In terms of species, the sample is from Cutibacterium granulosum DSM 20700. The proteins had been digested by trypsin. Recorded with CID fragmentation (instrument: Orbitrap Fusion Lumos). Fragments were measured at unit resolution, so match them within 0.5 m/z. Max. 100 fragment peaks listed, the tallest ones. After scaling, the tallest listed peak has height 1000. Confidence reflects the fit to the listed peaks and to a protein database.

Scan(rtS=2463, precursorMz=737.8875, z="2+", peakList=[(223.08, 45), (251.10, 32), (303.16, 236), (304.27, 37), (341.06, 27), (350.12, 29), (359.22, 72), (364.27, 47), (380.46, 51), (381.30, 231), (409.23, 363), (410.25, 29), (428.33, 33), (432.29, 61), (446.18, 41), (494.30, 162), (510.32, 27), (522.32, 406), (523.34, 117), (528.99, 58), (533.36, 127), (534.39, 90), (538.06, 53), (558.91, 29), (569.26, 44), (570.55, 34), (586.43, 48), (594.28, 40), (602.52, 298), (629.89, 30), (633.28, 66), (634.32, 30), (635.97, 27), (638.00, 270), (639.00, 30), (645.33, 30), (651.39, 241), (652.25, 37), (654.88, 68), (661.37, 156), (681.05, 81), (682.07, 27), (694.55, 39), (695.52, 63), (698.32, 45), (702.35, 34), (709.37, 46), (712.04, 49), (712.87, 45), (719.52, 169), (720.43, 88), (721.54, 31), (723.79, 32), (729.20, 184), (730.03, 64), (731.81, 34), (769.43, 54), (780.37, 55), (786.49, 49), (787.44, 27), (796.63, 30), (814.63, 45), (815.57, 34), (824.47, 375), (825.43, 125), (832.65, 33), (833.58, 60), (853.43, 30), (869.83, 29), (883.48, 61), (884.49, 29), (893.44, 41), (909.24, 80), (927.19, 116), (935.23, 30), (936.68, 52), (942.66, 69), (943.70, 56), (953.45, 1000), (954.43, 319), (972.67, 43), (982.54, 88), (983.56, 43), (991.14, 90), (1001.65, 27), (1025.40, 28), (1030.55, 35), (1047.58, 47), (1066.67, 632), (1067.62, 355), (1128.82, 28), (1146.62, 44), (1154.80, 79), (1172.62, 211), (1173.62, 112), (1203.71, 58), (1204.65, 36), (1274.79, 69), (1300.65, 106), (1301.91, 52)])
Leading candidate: SIAHIEYQTEKR
ID confidence: confident, 99%
Mods: none | Chemical formula: C64H103N19O21 | Share of listed intensity explained: 64% | Bond coverage: 10 of 11 | Species: Cutibacterium granulosum
Peak labels: y_2 at 303.16; y_3 at 432.29; y_4 at 533.36; y_5 at 661.37; y_6 at 824.47; y_7 at 953.45; y_8 at 1066.67; y_9 at 1203.71; y_9^2+ at 602.52; y_10^2+ at 638.00; b_4 at 409.23; b_5 at 522.32; b_6 at 651.39; b_10 at 1172.62; b_11 at 1300.65; b_6-H2O at 633.28; a_4 at 381.30; a_5 at 494.30; p-H2O^2+ at 729.20; b_4 M+1 at 410.25; b_5 M+1 at 523.34; b_6-H2O M+1 at 634.32; b_6 M+1 at 652.25; y_6 M+1 at 825.43; y_7 M+1 at 954.43; y_8 M+1 at 1067.62; b_10 M+1 at 1173.62; y_9 M+1 at 1204.65